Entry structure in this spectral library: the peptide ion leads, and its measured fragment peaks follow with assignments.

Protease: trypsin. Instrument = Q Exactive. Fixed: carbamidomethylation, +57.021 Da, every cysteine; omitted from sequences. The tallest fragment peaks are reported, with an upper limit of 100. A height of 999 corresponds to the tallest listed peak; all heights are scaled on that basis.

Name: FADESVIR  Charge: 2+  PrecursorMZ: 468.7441
110.072 235
112.087 15 immonium R-NH3
116.071 10
120.081 999 immonium F
129.103 93
130.086 12
136.076 59
141.065 11
143.118 88
147.113 40
157.134 50
158.092 30 y1-NH3
171.113 27
175.119 162 y1
178.134 29
185.129 36
185.164 10
187.108 14 SV internal
187.145 76
191.118 197 a2
199.180 16
205.102 38
215.139 28
217.081 37 ES internal
219.112 44 b2
223.155 89
235.083 11
241.162 11
244.166 66
245.076 29 DE internal
251.150 49
271.176 42 y2-NH3
274.970 13
281.076 11
288.202 37 y2
314.096 26 DES-H2O internal
332.107 11 DES internal
365.238 10
416.296 17
444.022 18
474.303 105 y4
507.214 15
533.230 14
585.332 42 y5-H2O
587.393 11
603.346 132 y5
609.389 14
620.298 15
660.370 14
688.437 109
700.351 11
702.391 13
718.372 299 y6
742.315 17
789.411 169 y7
801.514 71
831.465 18
Posterior probability: 0.99

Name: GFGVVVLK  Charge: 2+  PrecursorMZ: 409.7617
103.055 23
110.072 19
120.081 999 immonium F
129.103 192 y1-H2O
130.087 84 y1-NH3
136.076 30
143.118 61
147.113 162 y1
157.098 68 GV internal
157.134 11
171.113 18
171.150 47 VV-CO internal
177.103 596 a2
185.166 19 VL-CO internal
199.145 66 VV internal
205.098 73 b2
211.145 51
213.161 15 VL internal
242.187 21 y2-H2O
256.166 327 GVV internal
260.198 177 y2
262.118 24 b3
270.182 17
327.240 34
355.235 101 GVVV internal
359.265 86 y3
369.250 39
458.337 56 y4
614.427 124 y6
Posterior probability: 0.99

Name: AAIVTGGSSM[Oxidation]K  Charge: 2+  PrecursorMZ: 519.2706
115.086 162 a2
129.103 121 y1-H2O
130.087 33 y1-NH3
143.082 235 b2
147.113 95 y1
149.045 137
157.134 52
159.077 17
167.056 363
173.092 12
173.129 36
175.120 15
183.149 13
185.129 30
185.165 260
197.129 12
199.109 10
201.124 61
202.083 20 GGS internal
211.145 149
213.160 94
216.098 20 TGG internal
221.084 20
223.064 31
225.044 56
226.082 11
227.022 11
228.170 13 a3
230.151 88 y2-CH4SO
239.095 92
244.129 47
244.166 46
254.151 22
256.166 470 b3
281.051 130
282.144 19
283.031 40
285.120 23
294.149 127 y2
299.063 999
315.131 14
317.183 82 y3-CH4SO
326.964 12
327.240 13
344.977 299
354.141 23
359.031 121
372.152 43
381.179 77 y3
390.161 17
404.215 43 y4-CH4SO
415.036 80
437.179 12
443.170 12
455.187 13
461.238 95 y5-CH4SO
468.214 22 y4
473.197 11
491.228 12
500.245 16
525.234 51 y5
555.209 15
574.267 12
582.257 260 y6
601.294 70
619.307 776 y7-CH4SO
665.293 37 y7-H2O
683.305 455 y7
693.290 12
700.363 28
718.373 403 y8-CH4SO
764.370 15 y8-H2O
782.373 169 y8
783.366 43
831.463 39 y9-CH4SO
895.471 14
1149.547 27
Posterior probability: 0.99

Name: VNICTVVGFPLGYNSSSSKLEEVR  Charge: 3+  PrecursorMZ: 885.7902
102.055 25 immonium E
120.082 243 immonium F
129.102 49
131.118 19
133.043 54 immonium C(cam)
136.076 80 immonium Y
147.113 17
155.118 14
159.092 18
169.097 56
171.150 17 VV-CO internal
173.129 51 TV-CO internal
175.119 111 y1
177.103 21
183.113 43 TV-H2O internal
183.150 198 PL-CO internal
185.165 26
186.124 36 a2
197.093 103 b2-NH3
199.144 39 VV internal
201.124 29 TV internal
211.145 112 PL internal
213.161 18
214.119 581 b2
221.129 18
228.135 94 NI internal
233.165 62
234.092 13 CT-CO internal
240.134 21
244.075 47 CT-H2O internal
246.128 104 IC-CO internal
252.135 16
256.167 14 VVG internal
261.160 32
262.086 47 CT internal
268.165 90 PLG internal
274.124 37 IC internal
274.188 132 y2
282.181 66
297.155 17
302.149 30 GFP internal
304.164 21 VGF internal
307.237 25
313.186 23
327.203 137 b3
330.128 21
333.161 17
343.144 107 CTV-H2O internal
357.159 33
361.154 65 CTV internal
388.163 15 NIC internal
399.272 84
403.234 100 y3
430.247 59
432.228 12
442.488 26
460.224 14 CTVV internal
471.202 14
499.242 14
532.275 55 y4
570.273 18 b5-H2O
571.262 15 b5-NH3
645.356 30 y5
687.351 19 b6
691.340 19 y12-NH3++
699.844 20 y12++
728.861 45
760.863 16
773.455 17 y6
784.888 26 y14++
785.403 17
817.433 21
824.914 42 y15-NH3++
826.421 15 b8-NH3
833.930 75
947.503 58 y8
954.499 33
976.495 22 y18-NH3++
985.004 17 y18++
985.519 23
1034.545 98 y9
1121.584 113 y10
1159.581 17
1167.548 16
1215.644 16
1218.594 29 y11-NH3
1235.636 120 y11
1236.625 64
1237.600 19
1317.729 28
1398.686 48 y12
1455.707 350 y13
1568.786 54 y14
1570.751 22
1665.848 999 y15
1667.834 57
1813.923 58
1869.881 22
1869.920 59 y17
2099.681 18
Posterior probability: 0.99

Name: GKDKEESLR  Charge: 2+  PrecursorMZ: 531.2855
124.212 55
129.103 999
175.120 118 y1
186.125 85 b2
231.594 58
436.884 81
444.114 274
444.177 105
504.278 149 y4
534.201 93
602.871 82
633.319 313 y5
761.417 517 y6
841.911 110
859.438 110
876.441 536 y7
Posterior probability: 0.99

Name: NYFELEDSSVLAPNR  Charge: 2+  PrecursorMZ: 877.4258
112.087 89 immonium R-NH3
117.023 81
120.081 921 immonium F
129.103 158
136.076 680 immonium Y
146.060 134
175.119 419 y1
191.082 76
207.114 98
233.092 95
235.104 68
249.122 71 FE-CO internal
250.119 999 a2
258.110 66
261.086 71 b2-NH3
275.523 78
277.119 304 FE internal
359.148 69
361.522 71
369.188 207 y3-NH3
382.598 70
386.215 645 y3
425.182 364 b3
443.798 165
443.852 99
457.252 360 y4
487.256 164
555.221 499
570.337 202 y5
592.869 91
656.422 82
660.320 107
843.472 319 y8
958.493 500 y9
1069.515 117 y10-H2O
1087.531 701 y10
1112.945 129
1200.612 521 y11
1329.648 214 y12
1716.367 159
Posterior probability: 0.99